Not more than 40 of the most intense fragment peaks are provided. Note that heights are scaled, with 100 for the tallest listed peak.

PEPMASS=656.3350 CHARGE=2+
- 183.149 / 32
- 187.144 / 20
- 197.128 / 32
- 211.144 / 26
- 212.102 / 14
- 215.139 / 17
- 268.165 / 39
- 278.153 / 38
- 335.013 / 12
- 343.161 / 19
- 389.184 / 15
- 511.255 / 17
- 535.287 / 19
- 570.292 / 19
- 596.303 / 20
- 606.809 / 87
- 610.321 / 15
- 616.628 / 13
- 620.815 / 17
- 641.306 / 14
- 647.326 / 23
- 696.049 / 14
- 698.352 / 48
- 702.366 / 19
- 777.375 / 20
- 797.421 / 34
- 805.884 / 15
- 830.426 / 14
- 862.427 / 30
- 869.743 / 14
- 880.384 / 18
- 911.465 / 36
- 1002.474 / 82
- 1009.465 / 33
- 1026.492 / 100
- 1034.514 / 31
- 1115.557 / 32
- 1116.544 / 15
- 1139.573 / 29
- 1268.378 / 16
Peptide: ATIDNVYKEMK (confident, 99%)
Share of listed intensity explained: 55%
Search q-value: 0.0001
From protein: Exocyst complex component SEC5 (CTHT_0033650, G0S5U5)
Residues: 172-182
Order not shown by the fragments: K8-E9, M10-K11
Annotation:
- 183.149 / 32 ?
- 187.144 / 20 int TI-CO
- 197.128 / 32 int TI-H2O
- 211.144 / 26 ?
- 212.102 / 14 ?
- 215.139 / 17 int TI
- 268.165 / 39 b3-H2O
- 278.153 / 38 y2
- 335.013 / 12 ?
- 343.161 / 19 int IDN
- 389.184 / 15 y3-H2O
- 511.255 / 17 ?
- 535.287 / 19 y4
- 570.292 / 19 y9++
- 596.303 / 20 b6-H2O
- 606.809 / 87 ?
- 610.321 / 15 ?
- 616.628 / 13 ?
- 620.815 / 17 y10++
- 641.306 / 14 ?
- 647.326 / 23 precursor-H2O++
- 696.049 / 14 ?
- 698.352 / 48 y5
- 702.366 / 19 ?
- 777.375 / 20 b7
- 797.421 / 34 y6
- 805.884 / 15 ?
- 830.426 / 14 ?
- 862.427 / 30 ?
- 869.743 / 14 ?
- 880.384 / 18 ?
- 911.465 / 36 y7
- 1002.474 / 82 ?
- 1009.465 / 33 y8-NH3
- 1026.492 / 100 y8
- 1034.514 / 31 b9
- 1115.557 / 32 ?
- 1116.544 / 15 ?
- 1139.573 / 29 y9
- 1268.378 / 16 ?

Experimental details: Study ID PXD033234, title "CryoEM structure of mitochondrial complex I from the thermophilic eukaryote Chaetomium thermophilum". Sample source (organism): Thermochaetoides thermophila. Enzyme: trypsin. The spectra come from Orbitrap Fusion Lumos, and fragmentation was by HCD.